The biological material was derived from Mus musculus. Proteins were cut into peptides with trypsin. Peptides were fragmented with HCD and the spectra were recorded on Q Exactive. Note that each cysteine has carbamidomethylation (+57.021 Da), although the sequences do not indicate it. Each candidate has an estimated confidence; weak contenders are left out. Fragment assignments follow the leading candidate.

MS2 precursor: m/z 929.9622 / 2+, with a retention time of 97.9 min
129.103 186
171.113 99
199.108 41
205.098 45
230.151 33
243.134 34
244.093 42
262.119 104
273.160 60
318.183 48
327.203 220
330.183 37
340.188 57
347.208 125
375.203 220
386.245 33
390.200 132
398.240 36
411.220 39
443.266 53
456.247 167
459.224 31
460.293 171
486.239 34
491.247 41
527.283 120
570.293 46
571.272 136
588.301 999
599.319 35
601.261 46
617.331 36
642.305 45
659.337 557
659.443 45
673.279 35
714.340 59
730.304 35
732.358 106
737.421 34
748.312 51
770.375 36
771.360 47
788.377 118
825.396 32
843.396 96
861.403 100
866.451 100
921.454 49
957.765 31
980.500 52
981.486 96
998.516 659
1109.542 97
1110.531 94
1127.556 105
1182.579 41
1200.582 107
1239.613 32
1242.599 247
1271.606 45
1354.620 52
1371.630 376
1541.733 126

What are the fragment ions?
390.20: y3+, 491.25: y4+, 588.30: y5+, 659.34: y6+, 788.38: y7+, 998.52: y9+, 1127.56: y10+, 1242.60: y11+, 1371.63: y12+, 1541.73: y14+, 171.11: b2+, 318.18: b3+, 375.20: b4+, 617.33: b6+, 732.36: b7+, 861.40: b8+, 1200.58: b11+, 1271.61: b12+, 244.09: y2-H2O+, 570.29: y5-H2O+, 571.27: y5-NH3+, 642.31: y6-NH3+, 770.38: y7-H2O+, 980.50: y9-H2O+, 981.49: y9-NH3+, 1109.54: y10-H2O+, 1110.53: y10-NH3+, 599.32: b6-H2O+, 714.34: b7-H2O+, 843.40: b8-H2O+, 1182.58: b11-H2O+, 347.21: a4+, 921.45: precursor-NH3++, 199.11: internal PT, 205.10: internal GF, 230.15: internal TK, 243.13: internal LE, 262.12: internal GFG, 327.20: internal PTK, 340.19: internal EPL, 398.24: internal APTK, 456.25: internal PTKE

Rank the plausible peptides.
LGFGLEDEPLEAPTKEN
Match probability: 99%

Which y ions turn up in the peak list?
y3, y4, y5, y6, y7, y9, y10, y11, y12 and y14.